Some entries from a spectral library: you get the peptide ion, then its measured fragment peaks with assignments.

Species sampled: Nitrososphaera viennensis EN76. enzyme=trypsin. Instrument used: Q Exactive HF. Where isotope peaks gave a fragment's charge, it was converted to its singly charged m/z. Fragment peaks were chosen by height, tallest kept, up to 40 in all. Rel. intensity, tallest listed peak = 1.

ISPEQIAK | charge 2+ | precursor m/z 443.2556
BEGIN PEAKS
685.387 1.000 y6
86.097 0.795 imm L/I
70.066 0.311 imm P
173.128 0.257 a2
158.964 0.239
201.123 0.197 b2
342.129 0.178
355.161 0.153 internal PEQ
772.418 0.111 y7
129.102 0.109 y1-H2O
239.095 0.100
187.144 0.098
147.113 0.092 y1
84.081 0.085 imm K-NH3
588.335 0.083 y5
227.102 0.076 internal PE
459.292 0.075 y4
72.081 0.074
175.119 0.068
468.245 0.061 internal PEQI
141.102 0.056
670.305 0.054
130.086 0.050 y1-NH3
787.380 0.049
716.343 0.046
199.108 0.046 internal PE-CO
606.305 0.042
74.060 0.041
331.233 0.040 y3
725.315 0.038
100.112 0.038
234.145 0.036
868.465 0.035
539.284 0.035 internal PEQIA
218.150 0.033 y2
167.055 0.032
169.097 0.032
120.081 0.031
136.076 0.030
531.287 0.028
END PEAKS
Est. probability: 99%

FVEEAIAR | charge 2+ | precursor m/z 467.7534
BEGIN PEAKS
688.361 1.000 y6
120.081 0.737 imm F
219.149 0.711 a2
72.081 0.270 imm V
559.319 0.227 y5
748.389 0.219
159.091 0.208
175.119 0.180 y1
430.276 0.172 y4
247.144 0.156 b2
745.382 0.136
677.353 0.133
787.430 0.131 y7
747.387 0.122
170.060 0.117
86.097 0.117 imm L/I
676.350 0.104
670.349 0.101 y6-H2O
417.245 0.096
174.055 0.079
548.290 0.074
659.326 0.074
246.155 0.066 y2
130.065 0.062
675.348 0.060
101.071 0.053
917.442 0.052
359.239 0.052 y3
258.123 0.051
674.345 0.050
304.161 0.047
230.129 0.046
70.066 0.045
214.105 0.043
213.102 0.043
84.045 0.042 imm E-H2O
547.290 0.039
241.097 0.039
330.128 0.038 internal EEA
136.076 0.037
END PEAKS
Est. probability: 99%

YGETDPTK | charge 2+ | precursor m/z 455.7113
BEGIN PEAKS
136.076 1.000 imm Y
747.351 0.445 y7
345.213 0.391 y3
221.092 0.141 b2
690.329 0.102 y6
561.287 0.101 y5
147.113 0.067 y1
193.097 0.066 a2
147.044 0.042
460.240 0.039 y4
148.076 0.038
327.202 0.036 y3-H2O
248.161 0.036 y2
129.102 0.036 y1-H2O
102.055 0.033 imm E
672.319 0.033 y6-H2O
729.340 0.033 y7-H2O
199.108 0.033 internal PT
187.071 0.030 internal GE
350.134 0.029 b3
70.066 0.028 imm P
119.049 0.026
84.081 0.023 imm K-NH3
403.145 0.020 internal GETD
130.086 0.019 y1-NH3
204.066 0.017
385.135 0.015
171.113 0.015 internal PT-CO
699.330 0.012
91.055 0.012
423.740 0.012
158.964 0.011
230.150 0.011 y2-H2O
566.210 0.011 b5
209.939 0.010
END PEAKS
Est. probability: 99%

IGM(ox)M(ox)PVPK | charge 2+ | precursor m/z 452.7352
BEGIN PEAKS
86.097 1.000 imm L/I
374.903 0.750
356.892 0.619
338.882 0.500
244.165 0.278 y2
727.380 0.259 y7-CH4SO
791.377 0.180 y7
70.066 0.151 imm P
316.926 0.147
136.076 0.135
883.430 0.127
903.434 0.105
129.102 0.096 y1-H2O
158.964 0.092
147.113 0.077 y1
663.383 0.076
84.081 0.066 imm K-NH3
434.871 0.063
416.859 0.063
169.133 0.063
72.081 0.059 imm V
249.160 0.057
171.113 0.054 b2
597.305 0.050 b6-CH4SO
69.070 0.046
440.286 0.043 y4
587.321 0.042 y5
226.155 0.041 y2-H2O
670.358 0.039 y6-CH4SO
465.183 0.039 b4
318.147 0.037 b3
317.158 0.037
344.684 0.035
548.219 0.035
388.737 0.035
175.119 0.032
484.222 0.031
648.334 0.030
420.737 0.030 parent-CH4SO(2+)
143.118 0.030 a2
END PEAKS
Est. probability: 99%